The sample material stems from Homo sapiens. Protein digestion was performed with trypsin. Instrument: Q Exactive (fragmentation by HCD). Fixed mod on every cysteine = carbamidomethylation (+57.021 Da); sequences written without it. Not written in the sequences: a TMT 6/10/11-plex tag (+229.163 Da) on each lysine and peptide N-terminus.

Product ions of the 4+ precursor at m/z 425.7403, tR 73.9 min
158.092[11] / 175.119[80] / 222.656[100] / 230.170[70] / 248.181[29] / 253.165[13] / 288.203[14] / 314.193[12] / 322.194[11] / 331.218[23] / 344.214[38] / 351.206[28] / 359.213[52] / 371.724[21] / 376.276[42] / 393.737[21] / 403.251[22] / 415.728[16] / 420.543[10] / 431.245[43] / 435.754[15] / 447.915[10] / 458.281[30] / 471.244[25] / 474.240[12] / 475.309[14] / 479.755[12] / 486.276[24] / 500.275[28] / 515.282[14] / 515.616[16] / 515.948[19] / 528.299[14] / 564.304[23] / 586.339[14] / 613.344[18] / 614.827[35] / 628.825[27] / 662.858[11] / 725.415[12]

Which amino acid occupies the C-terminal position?
Arginine [R].

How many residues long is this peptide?
Residues: 12.

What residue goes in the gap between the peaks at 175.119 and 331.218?
Delta = 156.099; match: arginine (R) (residue mass 156.101).

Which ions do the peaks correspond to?
y1-NH3 158.092, y1 175.119, y3²⁺ 222.656, tag ion 230.170, y2-NH3 314.193, y2 331.218, y6²⁺ 351.206, b1 359.213, b4²⁺ 371.724, y7²⁺ 415.728, b5²⁺ 435.754, y11³⁺ 447.915, b2 458.281, y8-NH3²⁺ 471.244, y8²⁺ 479.755, b6²⁺ 500.275, b8²⁺ 564.304, b3 586.339, y5-NH3 613.344, b9²⁺ 628.825, y11-NH3²⁺ 662.858, b4-NH3 725.415

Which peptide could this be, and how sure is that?
EVQRQEAGELRR (0.99)

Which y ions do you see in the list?
y1, y2, y3, y6, y7, y8 and y11.

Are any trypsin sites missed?
2 missed, following R4 and R11.

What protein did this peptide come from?
Rootletin (CROCC, Q5TZA2), residues 1192 to 1203.

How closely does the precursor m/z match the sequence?
The error is -0.4 ppm relative to the theoretical m/z of 425.7405.